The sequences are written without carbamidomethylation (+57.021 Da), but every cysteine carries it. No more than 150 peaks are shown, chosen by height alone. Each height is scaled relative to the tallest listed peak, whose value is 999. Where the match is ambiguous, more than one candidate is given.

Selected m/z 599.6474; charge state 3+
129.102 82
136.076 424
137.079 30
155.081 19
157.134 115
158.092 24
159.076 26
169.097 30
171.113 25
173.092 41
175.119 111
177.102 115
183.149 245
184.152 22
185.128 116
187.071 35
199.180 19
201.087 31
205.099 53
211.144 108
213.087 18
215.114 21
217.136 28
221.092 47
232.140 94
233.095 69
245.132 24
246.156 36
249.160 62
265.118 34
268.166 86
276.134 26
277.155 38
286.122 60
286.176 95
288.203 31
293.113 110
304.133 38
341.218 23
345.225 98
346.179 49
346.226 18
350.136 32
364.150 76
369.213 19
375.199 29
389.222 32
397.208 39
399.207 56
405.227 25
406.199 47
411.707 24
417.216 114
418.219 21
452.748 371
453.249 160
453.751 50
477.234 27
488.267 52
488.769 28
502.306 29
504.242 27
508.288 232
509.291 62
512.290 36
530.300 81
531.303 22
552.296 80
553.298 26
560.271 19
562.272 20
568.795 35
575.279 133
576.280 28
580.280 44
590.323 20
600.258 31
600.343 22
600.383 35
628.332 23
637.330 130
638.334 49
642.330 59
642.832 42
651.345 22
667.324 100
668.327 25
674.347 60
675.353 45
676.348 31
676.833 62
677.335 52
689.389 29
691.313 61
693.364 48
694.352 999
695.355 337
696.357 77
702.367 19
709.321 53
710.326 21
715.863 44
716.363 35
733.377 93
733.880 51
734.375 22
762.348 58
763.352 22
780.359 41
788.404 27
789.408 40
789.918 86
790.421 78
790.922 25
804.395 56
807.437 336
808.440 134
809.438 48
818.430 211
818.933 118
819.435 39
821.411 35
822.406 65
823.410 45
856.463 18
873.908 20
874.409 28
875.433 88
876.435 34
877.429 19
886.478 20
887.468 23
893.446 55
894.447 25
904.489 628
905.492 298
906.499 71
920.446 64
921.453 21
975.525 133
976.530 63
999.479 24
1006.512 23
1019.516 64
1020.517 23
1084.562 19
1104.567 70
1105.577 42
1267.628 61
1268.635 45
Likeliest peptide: IATMIYEAPLGEYIGR [99%]
Formula: C82H129N19O24S | Calculated mass: 1795.9179 Da | Bond coverage: 14 of 15 | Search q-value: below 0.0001 | Stretches of unproven order: I1-A2
Matched peaks:
136.08,imm(Y)
137.08,imm(Y) iso1
155.08,int AT-H2O
157.13,a2
158.09,y1-NH3
159.08,int GE-CO
169.10,int AP
171.11,int LG
173.09,int AT
175.12,y1
183.15,int PL-CO
184.15,int PL-CO iso1
185.13,b2
187.07,int GE
201.09,int EA
205.10,int TM-CO
211.14,int PL
215.11,y2-NH3
217.14,int MI-CO
232.14,y2
233.10,int TM
245.13,int MI
249.16,int IY-CO
265.12,int YE-CO
268.17,b3-H2O
277.16,int IY
286.12,int ATM-H2O
286.18,b3
293.11,int YE
304.13,int ATM
345.23,y3
346.18,int TMI
346.23,y3 iso1
350.14,int GEY
364.15,int YEA
389.22,a4
397.21,int PLGE
399.21,b4-H2O
406.20,int IYE
417.22,b4
418.22,b4 iso1
452.75,y8(2+)
453.25,y8(2+) iso1
453.75,y8(2+) iso2
477.23,int IYEA
488.27,y9(2+)
488.77,y9(2+) iso1
502.31,a5
508.29,y4
509.29,y4 iso1
512.29,b5-H2O
530.30,b5
531.30,b5 iso1
560.27,int PLGEY
637.33,y5
638.33,y5 iso1
676.35,y6-H2O
693.36,b6
694.35,y6
695.36,y6 iso1
696.36,y6 iso2
804.40,b7-H2O
807.44,y7
808.44,y7 iso1
809.44,y7 iso2
822.41,b7
823.41,b7 iso1
875.43,b8-H2O
876.44,b8-H2O iso1
886.48,y8-H2O
887.47,y8-NH3
893.45,b8
894.45,b8 iso1
904.49,y8
905.49,y8 iso1
906.50,y8 iso2
975.53,y9
976.53,y9 iso1
1104.57,y10
1105.58,y10 iso1
1267.63,y11
1268.64,y11 iso1

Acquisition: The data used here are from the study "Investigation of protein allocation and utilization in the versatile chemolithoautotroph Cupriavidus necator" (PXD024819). The specimen is from Cupriavidus necator H16. Recorded for this sample: strain: H16 (DSM 428); genome: GCA_000009285.2; material: whole cells; setting: chemostat steady state; medium: minimal medium, ammonium limitation (fructose carbon source); dilution rate: 0.20 per hour. Proteins were digested with trypsin. Instrument and fragmentation method: Q Exactive HF, HCD.